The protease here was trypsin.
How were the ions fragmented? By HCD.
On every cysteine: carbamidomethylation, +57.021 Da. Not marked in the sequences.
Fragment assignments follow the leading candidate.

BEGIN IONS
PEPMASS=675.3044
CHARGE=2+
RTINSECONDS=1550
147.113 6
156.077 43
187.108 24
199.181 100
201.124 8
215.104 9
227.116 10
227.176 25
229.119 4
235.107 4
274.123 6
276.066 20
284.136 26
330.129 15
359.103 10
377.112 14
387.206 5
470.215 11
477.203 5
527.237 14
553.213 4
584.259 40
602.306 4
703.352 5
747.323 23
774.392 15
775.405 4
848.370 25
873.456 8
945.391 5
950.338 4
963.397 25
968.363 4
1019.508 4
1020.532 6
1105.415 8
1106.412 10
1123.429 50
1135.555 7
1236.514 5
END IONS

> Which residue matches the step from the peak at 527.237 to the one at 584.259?
Subtraction gives 57.022, which matches the residue mass of glycine (G) (57.021).

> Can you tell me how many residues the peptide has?
Peptide length = 12 residues.

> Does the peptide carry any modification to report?
No modification to report.

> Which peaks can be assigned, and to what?
a2 at 199.181, y10 at 1123.429, y1 at 156.077, y6 at 584.259, y3 at 284.136, y8 at 848.370, y9 at 963.397, b2 at 227.176, y7 at 747.323, internal CD at 276.066, internal CDT at 377.112, y5 at 527.237, y4 at 470.215, y2 at 227.116, internal CDT-H2O at 359.103, y10-H2O isotope at 1106.412, y10-H2O at 1105.415, internal IC at 274.123, y11 at 1236.514, y9-H2O at 945.391, b3 at 387.206, y10-H2O++ at 553.213

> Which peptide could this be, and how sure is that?
1. IICDTYGGWGAH (secure, 99%)

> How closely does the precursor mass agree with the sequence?
By calculation the m/z is 675.3008, which means an error of +5.4 ppm.

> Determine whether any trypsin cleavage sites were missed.
It has none.